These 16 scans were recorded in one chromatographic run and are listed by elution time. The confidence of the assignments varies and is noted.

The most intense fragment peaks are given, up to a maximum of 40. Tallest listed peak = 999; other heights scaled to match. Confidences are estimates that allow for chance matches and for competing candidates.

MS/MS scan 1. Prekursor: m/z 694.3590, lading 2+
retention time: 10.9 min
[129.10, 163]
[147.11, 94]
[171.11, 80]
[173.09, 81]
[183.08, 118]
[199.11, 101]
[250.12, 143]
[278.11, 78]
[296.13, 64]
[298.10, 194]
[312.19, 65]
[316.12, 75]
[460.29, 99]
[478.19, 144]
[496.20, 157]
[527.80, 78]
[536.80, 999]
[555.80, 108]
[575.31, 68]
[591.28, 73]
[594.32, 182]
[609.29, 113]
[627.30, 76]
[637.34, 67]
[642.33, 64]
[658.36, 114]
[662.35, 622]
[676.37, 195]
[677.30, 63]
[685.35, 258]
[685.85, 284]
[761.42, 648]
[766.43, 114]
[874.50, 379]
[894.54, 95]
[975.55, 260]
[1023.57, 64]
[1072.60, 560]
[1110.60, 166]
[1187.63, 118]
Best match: EADPTLVSDNAKK
Certainty: 99%
Alternatives: none
Labelled peaks: 129.10 [y1-H2O] | 147.11 [y1] | 171.11 [internal PT-CO] | 173.09 [a2] | 183.08 [b2-H2O] | 199.11 [internal PT] | 298.10 [b3-H2O] | 312.19 [internal PTL] | 316.12 [b3] | 460.29 [y4] | 496.20 [b5-H2O] | 527.80 [y10-H2O++] | 536.80 [y10++] | 575.31 [y5] | 594.32 [y11++] | 609.29 [b6-H2O] | 627.30 [b6] | 662.35 [y6] | 685.35 [prec-H2O++] | 685.85 [prec-NH3++] | 761.42 [y7] | 874.50 [y8] | 975.55 [y9] | 1072.60 [y10] | 1187.63 [y11]

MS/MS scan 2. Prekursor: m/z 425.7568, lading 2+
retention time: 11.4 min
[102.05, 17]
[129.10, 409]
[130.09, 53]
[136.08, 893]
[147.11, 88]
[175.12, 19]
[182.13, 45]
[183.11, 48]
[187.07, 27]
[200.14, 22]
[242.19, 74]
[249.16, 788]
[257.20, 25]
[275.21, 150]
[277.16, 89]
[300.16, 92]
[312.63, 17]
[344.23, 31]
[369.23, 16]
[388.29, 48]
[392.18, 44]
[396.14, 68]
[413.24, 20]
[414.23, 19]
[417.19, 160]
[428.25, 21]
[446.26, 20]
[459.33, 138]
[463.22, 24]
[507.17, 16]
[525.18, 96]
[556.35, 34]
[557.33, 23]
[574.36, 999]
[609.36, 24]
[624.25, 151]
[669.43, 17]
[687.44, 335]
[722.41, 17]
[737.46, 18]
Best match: YIDALKK
Certainty: 99%
Alternatives: none
Labelled peaks: 129.10 [y1-H2O] | 130.09 [y1-NH3] | 136.08 [imm. Y] | 147.11 [y1] | 187.07 [internal DA] | 242.19 [internal LK] | 249.16 [a2] | 257.20 [y2-H2O] | 275.21 [y2] | 277.16 [b2] | 300.16 [internal IDA] | 344.23 [y6++] | 388.29 [y3] | 392.18 [b3] | 413.24 [internal IDAL] | 428.25 [internal DALK] | 459.33 [y4] | 463.22 [b4] | 556.35 [y5-H2O] | 557.33 [y5-NH3] | 574.36 [y5] | 669.43 [y6-H2O] | 687.44 [y6]

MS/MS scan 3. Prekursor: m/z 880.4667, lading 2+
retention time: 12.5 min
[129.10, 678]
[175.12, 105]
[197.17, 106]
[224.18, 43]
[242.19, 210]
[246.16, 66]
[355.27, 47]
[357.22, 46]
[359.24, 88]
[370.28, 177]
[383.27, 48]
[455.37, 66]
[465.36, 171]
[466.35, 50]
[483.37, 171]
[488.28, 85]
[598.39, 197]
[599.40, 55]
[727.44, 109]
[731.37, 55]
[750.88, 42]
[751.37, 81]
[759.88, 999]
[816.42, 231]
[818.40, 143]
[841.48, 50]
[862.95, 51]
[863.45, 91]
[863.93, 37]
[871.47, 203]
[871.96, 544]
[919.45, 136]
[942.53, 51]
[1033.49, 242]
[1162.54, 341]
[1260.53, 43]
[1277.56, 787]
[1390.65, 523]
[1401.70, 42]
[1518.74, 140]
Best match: KIKIDENTSNEEIAR
Certainty: 99%
Alternatives: none
Labelled peaks: 175.12 [y1] | 224.18 [b2-H2O] | 242.19 [b2] | 246.16 [y2] | 355.27 [internal IKI] | 357.22 [internal KID] | 359.24 [y3] | 370.28 [b3] | 455.37 [a4] | 465.36 [b4-H2O] | 483.37 [b4] | 488.28 [y4] | 598.39 [b5] | 727.44 [b6] | 731.37 [y6] | 750.88 [y13-H2O++] | 751.37 [y13-NH3++] | 759.88 [y13++] | 816.42 [y14++] | 818.40 [y7] | 841.48 [b7] | 871.47 [prec-H2O++] | 871.96 [prec-NH3++] | 919.45 [y8] | 942.53 [b8] | 1033.49 [y9] | 1162.54 [y10] | 1260.53 [y11-NH3] | 1277.56 [y11] | 1390.65 [y12] | 1401.70 [b12] | 1518.74 [y13]

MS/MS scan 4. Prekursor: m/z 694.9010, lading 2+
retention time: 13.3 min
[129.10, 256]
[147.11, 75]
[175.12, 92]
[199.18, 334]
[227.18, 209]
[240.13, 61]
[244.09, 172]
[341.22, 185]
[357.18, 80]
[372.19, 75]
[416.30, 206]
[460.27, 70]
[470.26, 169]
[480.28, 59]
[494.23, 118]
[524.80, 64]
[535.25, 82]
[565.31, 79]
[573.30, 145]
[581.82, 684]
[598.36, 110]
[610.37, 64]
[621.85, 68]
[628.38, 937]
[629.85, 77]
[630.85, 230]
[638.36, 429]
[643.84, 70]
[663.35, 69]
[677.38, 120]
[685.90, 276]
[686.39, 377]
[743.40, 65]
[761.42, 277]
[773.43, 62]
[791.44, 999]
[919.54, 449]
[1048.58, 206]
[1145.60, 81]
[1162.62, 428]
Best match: ILNEKYPDRIK
Certainty: 98%
Alternatives: none
Labelled peaks: 129.10 [y1-H2O] | 147.11 [y1] | 199.18 [a2] | 227.18 [b2] | 244.09 [internal NE] | 341.22 [b3] | 357.18 [internal LNE] | 372.19 [internal NEK] | 416.30 [y3] | 460.27 [y7++] | 470.26 [b4] | 524.80 [y8++] | 535.25 [internal NEKY] | 565.31 [b9++] | 573.30 [y9-NH3++] | 581.82 [y9++] | 598.36 [b5] | 610.37 [y5-H2O] | 621.85 [b10++] | 628.38 [y5] | 629.85 [y10-NH3++] | 638.36 [y10++] | 685.90 [prec-H2O++] | 686.39 [prec-NH3++] | 743.40 [b6-H2O] | 761.42 [b6] | 773.43 [y6-H2O] | 791.44 [y6] | 919.54 [y7] | 1048.58 [y8] | 1145.60 [y9-NH3] | 1162.62 [y9]

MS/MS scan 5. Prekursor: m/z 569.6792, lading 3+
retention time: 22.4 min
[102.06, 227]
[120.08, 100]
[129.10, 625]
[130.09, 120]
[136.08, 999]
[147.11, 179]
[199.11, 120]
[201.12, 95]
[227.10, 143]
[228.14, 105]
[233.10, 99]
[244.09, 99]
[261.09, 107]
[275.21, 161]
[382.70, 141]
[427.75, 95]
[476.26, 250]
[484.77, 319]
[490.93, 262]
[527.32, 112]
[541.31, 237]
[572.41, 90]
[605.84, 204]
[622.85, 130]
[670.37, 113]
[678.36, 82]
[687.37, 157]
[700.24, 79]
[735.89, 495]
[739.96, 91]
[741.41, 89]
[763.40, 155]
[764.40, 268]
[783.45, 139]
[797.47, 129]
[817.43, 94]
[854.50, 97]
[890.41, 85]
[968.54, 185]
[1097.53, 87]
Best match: LDLNKEILDKIHKK
Certainty: 90%
Alternatives: none
Labelled peaks: 102.06 [imm. E] | 129.10 [y1-H2O] | 130.09 [y1-NH3] | 147.11 [y1] | 201.12 [a2] | 275.21 [y2] | 739.96 [y12++] | 797.47 [y13++]

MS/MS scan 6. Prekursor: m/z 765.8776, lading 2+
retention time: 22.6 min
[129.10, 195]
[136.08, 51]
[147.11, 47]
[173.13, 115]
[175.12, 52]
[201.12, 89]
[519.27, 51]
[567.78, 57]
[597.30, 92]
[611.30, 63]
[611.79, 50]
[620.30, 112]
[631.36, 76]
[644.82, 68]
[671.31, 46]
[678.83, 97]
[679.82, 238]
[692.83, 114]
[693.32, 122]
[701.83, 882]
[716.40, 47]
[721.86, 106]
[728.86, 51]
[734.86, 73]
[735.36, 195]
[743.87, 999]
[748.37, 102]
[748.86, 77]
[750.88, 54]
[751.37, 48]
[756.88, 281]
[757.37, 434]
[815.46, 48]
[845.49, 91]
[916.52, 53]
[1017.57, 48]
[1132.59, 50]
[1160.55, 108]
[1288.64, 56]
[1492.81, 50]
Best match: NQKDDDVGELLER
Certainty: 90%
Alternatives: none
Labelled peaks: 175.12 [y1] | 644.82 [y11++] | 678.83 [b12++] | 716.40 [y6] | 756.88 [prec-H2O++] | 757.37 [prec-NH3++] | 815.46 [y7] | 1160.55 [y10] | 1288.64 [y11]

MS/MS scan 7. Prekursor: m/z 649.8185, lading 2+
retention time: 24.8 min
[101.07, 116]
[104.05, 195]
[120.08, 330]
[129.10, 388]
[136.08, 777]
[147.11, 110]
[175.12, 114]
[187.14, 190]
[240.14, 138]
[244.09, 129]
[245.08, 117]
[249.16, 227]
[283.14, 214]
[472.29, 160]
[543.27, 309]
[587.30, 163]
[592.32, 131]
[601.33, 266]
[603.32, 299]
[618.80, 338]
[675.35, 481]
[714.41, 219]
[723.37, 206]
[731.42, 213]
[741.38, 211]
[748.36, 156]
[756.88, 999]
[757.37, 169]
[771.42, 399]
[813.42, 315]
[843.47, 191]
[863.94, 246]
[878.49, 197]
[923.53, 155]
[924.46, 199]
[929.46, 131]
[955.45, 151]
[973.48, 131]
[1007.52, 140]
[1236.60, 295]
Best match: FYEKLNELQD
Certainty: 60%
Alternatives: none
Labelled peaks: 101.07 [imm. Q] | 120.08 [imm. F] | 136.08 [imm. Y] | 244.09 [y2-H2O] | 245.08 [y2-NH3] | 283.14 [a2] | 924.46 [b7]
Likely also present: KEPSTPTMTIYLNDEFKGNREK [z=4] - 147.11 [y1] | 543.27 [b5] | 603.32 [y5] | 741.38 [b7] | 878.49 [y7] | 1007.52 [y8] | 1236.60 [y10]

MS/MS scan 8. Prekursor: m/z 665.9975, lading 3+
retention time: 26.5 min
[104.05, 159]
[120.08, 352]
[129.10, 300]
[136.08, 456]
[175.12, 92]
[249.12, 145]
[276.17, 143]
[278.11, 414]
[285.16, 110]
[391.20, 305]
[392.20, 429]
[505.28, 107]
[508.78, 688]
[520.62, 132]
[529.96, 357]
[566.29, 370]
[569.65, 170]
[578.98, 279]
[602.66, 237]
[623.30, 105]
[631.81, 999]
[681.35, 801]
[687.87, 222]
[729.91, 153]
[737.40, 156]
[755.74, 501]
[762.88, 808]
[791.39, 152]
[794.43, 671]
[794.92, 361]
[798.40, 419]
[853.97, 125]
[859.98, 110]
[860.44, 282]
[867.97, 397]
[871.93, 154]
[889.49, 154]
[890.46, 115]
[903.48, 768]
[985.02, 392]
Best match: EFMDVTDEKIRNEIEK
Certainty: 90%
Alternatives: none
Labelled peaks: 104.05 [imm. M] | 120.08 [imm. F] | 129.10 [y1-H2O] | 249.12 [a2] | 687.87 [y11++] | 737.40 [y12++] | 794.92 [y13++] | 860.44 [y14++]

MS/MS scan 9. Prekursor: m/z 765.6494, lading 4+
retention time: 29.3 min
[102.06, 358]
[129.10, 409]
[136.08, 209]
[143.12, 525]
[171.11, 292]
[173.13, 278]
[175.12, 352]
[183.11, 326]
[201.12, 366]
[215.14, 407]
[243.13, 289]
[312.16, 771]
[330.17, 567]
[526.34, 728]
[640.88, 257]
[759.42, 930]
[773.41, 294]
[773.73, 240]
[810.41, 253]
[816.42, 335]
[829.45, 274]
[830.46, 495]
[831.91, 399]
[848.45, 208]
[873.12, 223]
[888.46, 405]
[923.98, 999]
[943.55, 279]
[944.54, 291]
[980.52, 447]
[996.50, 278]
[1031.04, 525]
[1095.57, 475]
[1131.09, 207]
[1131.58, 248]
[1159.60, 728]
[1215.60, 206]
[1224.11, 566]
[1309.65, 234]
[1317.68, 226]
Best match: LSEIGIEGAETIAINTDKQHLEHINADK
Certainty: 90%
Alternatives: none
Labelled peaks: 102.06 [imm. E] | 129.10 [y1-H2O] | 143.12 [internal IG-CO] | 171.11 [internal IG] | 173.13 [a2] | 183.11 [b2-H2O] | 201.12 [b2] | 215.14 [internal TI] | 243.13 [internal EI] | 312.16 [b3-H2O] | 330.17 [b3] | 816.42 [y22+++] | 831.91 [y14++] | 873.12 [y24+++] | 888.46 [y15++] | 923.98 [y16++] | 980.52 [y17++] | 1031.04 [y18++] | 1095.57 [y19++] | 1131.09 [y20++] | 1159.60 [y21++] | 1215.60 [y22-NH3++] | 1224.11 [y22++]

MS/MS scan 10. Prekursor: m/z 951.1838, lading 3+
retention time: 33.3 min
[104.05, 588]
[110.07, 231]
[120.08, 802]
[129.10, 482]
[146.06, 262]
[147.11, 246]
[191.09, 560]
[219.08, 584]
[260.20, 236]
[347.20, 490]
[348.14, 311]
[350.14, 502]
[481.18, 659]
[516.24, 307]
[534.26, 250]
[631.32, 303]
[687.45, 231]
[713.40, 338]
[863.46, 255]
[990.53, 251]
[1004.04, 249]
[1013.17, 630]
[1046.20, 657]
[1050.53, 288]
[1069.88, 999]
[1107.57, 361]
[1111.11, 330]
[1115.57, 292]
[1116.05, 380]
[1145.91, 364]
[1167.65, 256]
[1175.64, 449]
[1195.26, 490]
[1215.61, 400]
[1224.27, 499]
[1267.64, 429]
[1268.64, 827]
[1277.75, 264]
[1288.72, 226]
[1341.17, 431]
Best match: GMSGGKITITGNAGSELGEYLKGGTIVIK
Certainty: 90%
Alternatives: none
Labelled peaks: 104.05 [imm. M] | 129.10 [y1-H2O] | 147.11 [y1] | 260.20 [y2] | 631.32 [b7] | 687.45 [y7] | 1004.04 [y20++] | 1111.11 [y22++] | 1167.65 [y23++] | 1277.75 [y12] | 1288.72 [y26++]
Likely also present: MSFDLAVNELGGHSLMMNEGEIHLGKKESIADTAR [z=4] - 219.08 [b2] | 347.20 [y3] | 481.18 [b4] | 990.53 [y9] | 1175.64 [y11]

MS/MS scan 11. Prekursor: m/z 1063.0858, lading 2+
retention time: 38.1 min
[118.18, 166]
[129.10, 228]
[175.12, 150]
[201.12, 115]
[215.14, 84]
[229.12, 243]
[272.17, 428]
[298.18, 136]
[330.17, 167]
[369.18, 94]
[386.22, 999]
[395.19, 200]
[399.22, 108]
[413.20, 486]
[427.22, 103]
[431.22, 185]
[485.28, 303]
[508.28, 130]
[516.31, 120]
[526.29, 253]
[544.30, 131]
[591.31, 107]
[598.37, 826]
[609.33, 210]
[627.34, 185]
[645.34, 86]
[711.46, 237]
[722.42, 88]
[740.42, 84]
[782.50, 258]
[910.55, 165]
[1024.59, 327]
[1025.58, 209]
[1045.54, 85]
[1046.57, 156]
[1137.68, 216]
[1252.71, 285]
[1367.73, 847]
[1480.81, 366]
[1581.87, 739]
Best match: VETTITIDDLNQAILVNPR
Certainty: 99%
Alternatives: none
Labelled peaks: 175.12 [y1] | 201.12 [a2] | 215.14 [internal TI] | 229.12 [b2] | 272.17 [y2] | 330.17 [b3] | 386.22 [y3] | 413.20 [b4-H2O] | 431.22 [b4] | 485.28 [y4] | 526.29 [b5-H2O] | 544.30 [b5] | 598.37 [y5] | 627.34 [b6-H2O] | 645.34 [b6] | 711.46 [y6] | 740.42 [b7-H2O] | 782.50 [y7] | 910.55 [y8] | 1024.59 [y9] | 1137.68 [y10] | 1252.71 [y11] | 1367.73 [y12] | 1480.81 [y13] | 1581.87 [y14]

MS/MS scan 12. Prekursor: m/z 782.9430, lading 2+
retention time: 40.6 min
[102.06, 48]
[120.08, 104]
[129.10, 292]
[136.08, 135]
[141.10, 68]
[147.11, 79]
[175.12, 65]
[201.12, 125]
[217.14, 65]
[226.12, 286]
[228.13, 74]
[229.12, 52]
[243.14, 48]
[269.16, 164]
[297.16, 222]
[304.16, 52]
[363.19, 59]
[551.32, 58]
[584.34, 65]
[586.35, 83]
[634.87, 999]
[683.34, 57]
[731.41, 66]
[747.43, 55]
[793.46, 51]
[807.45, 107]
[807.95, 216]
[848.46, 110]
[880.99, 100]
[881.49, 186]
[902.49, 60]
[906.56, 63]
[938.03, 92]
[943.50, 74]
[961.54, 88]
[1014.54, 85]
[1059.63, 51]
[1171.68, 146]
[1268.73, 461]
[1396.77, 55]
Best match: APGAPPILGIMAISEK
Certainty: 99%
Alternatives: none
Labelled peaks: 102.06 [imm. E] | 129.10 [y1-H2O] | 141.10 [a2] | 147.11 [y1] | 201.12 [internal IS] | 226.12 [b3] | 269.16 [a4] | 297.16 [b4] | 363.19 [y3] | 586.35 [y11++] | 634.87 [y12++] | 747.43 [y15++] | 848.46 [y8] | 961.54 [y9] | 1171.68 [y11] | 1268.73 [y12]

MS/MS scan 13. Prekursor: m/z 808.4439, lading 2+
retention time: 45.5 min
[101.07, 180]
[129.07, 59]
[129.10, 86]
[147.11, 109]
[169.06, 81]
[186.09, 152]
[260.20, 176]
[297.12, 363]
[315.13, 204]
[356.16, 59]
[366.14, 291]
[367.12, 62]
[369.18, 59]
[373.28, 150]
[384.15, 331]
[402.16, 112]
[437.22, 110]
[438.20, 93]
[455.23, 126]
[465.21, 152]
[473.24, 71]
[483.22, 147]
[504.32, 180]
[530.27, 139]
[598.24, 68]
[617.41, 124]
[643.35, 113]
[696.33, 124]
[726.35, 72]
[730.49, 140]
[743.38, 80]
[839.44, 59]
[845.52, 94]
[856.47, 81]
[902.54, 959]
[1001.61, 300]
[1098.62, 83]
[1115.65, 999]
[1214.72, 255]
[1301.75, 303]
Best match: EGQSVNVGDILMIIK
Certainty: 99%
Alternatives: none
Labelled peaks: 101.07 [imm. Q] | 129.10 [y1-H2O] | 147.11 [y1] | 169.06 [b2-H2O] | 186.09 [internal GQ] | 260.20 [y2] | 297.12 [b3-H2O] | 315.13 [b3] | 373.28 [y3] | 384.15 [b4-H2O] | 402.16 [b4] | 483.22 [b5-H2O] | 504.32 [y4] | 617.41 [y5] | 696.33 [b7-H2O] | 730.49 [y6] | 845.52 [y7] | 902.54 [y8] | 1001.61 [y9] | 1098.62 [y10-NH3] | 1115.65 [y10] | 1214.72 [y11] | 1301.75 [y12]

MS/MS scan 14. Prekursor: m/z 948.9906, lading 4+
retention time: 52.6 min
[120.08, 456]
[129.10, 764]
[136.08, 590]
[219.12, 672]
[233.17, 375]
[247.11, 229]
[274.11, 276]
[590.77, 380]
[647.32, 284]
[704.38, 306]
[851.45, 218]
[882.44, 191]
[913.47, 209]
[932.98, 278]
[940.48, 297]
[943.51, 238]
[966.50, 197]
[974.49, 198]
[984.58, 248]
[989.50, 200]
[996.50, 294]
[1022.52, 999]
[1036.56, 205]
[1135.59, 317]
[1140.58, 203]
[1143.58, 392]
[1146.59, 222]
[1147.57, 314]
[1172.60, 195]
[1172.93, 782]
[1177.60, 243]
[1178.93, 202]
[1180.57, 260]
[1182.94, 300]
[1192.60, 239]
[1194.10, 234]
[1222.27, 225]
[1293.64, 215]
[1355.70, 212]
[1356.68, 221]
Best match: M[Oxidation]VSAANHPNIELITFAEIKNIDGYIGNFDVTLEK
Certainty: 90%
Alternatives: none
Labelled peaks: 120.08 [imm. F] | 129.10 [y1-H2O] | 136.08 [imm. Y] | 219.12 [a2] | 247.11 [b2] | 590.77 [b11++] | 647.32 [b12++] | 704.38 [y6] | 851.45 [y7] | 913.47 [y16++] | 932.98 [prec-CH4SO++++] | 1022.52 [y9] | 1135.59 [y10] | 1143.58 [y20++] | 1182.94 [y32+++] | 1194.10 [y21++] | 1293.64 [b12] | 1355.70 [y12]

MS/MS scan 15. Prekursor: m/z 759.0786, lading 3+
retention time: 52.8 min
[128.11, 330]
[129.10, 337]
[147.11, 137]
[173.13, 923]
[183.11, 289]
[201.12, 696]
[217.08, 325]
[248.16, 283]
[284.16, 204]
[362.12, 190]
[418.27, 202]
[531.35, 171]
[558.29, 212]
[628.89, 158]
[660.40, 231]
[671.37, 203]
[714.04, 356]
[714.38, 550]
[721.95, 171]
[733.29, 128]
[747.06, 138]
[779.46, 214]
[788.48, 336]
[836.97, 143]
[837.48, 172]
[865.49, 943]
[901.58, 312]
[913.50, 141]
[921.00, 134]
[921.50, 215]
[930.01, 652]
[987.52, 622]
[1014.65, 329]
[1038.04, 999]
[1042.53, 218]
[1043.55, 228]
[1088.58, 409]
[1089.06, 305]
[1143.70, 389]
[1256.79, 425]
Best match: VTTDEGDDSVIELLKELGLTK
Certainty: 90%
Alternatives: none
Labelled peaks: 129.10 [y1-H2O] | 147.11 [y1] | 173.13 [a2] | 183.11 [b2-H2O] | 201.12 [b2] | 217.08 [internal TD] | 248.16 [y2] | 284.16 [b3-H2O] | 418.27 [y4] | 531.35 [y5] | 628.89 [y11++] | 660.40 [y6] | 721.95 [y13++] | 779.46 [y14++] | 788.48 [y7] | 836.97 [y15++] | 865.49 [y16++] | 901.58 [y8] | 921.00 [y17-H2O++] | 921.50 [y17-H2O++ isotope] | 930.01 [y17++] | 987.52 [y18++] | 1038.04 [y19++] | 1143.70 [y10] | 1256.79 [y11]

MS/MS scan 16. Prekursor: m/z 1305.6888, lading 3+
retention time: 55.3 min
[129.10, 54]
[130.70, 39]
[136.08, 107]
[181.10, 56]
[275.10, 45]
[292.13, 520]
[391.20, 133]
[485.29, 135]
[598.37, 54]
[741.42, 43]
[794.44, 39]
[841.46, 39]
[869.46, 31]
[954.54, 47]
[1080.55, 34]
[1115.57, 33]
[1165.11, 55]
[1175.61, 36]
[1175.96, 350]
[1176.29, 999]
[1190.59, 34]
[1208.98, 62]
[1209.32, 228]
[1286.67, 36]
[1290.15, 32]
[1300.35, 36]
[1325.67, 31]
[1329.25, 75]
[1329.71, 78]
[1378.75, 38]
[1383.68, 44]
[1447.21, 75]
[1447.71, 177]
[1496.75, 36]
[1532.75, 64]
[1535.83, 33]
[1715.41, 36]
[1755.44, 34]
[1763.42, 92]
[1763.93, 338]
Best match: YQVPGGMLSNLVSQLKEQGALDKFEEVLNEIPNVR
Certainty: 60%
Alternatives: none
Labelled peaks: 136.08 [imm. Y] | 275.10 [b2-NH3] | 292.13 [b2] | 391.20 [b3] | 485.29 [y4] | 598.37 [y5] | 841.46 [y7] | 954.54 [y8] | 1165.11 [b22++]

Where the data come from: The study's record names Nitratidesulfovibrio vulgaris str. Hildenborough and Methanococcus maripaludis S2. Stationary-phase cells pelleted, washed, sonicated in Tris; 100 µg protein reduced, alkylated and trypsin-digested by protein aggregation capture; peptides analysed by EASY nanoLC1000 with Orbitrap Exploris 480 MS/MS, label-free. Recorded for this sample: treatment: monoculture; material: whole cells; medium: CCMA medium, anaerobic, 37 °C; time: stationary phase. Digestion of the proteins employed trypsin. Data were collected with HCD fragmentation on Orbitrap Exploris 480.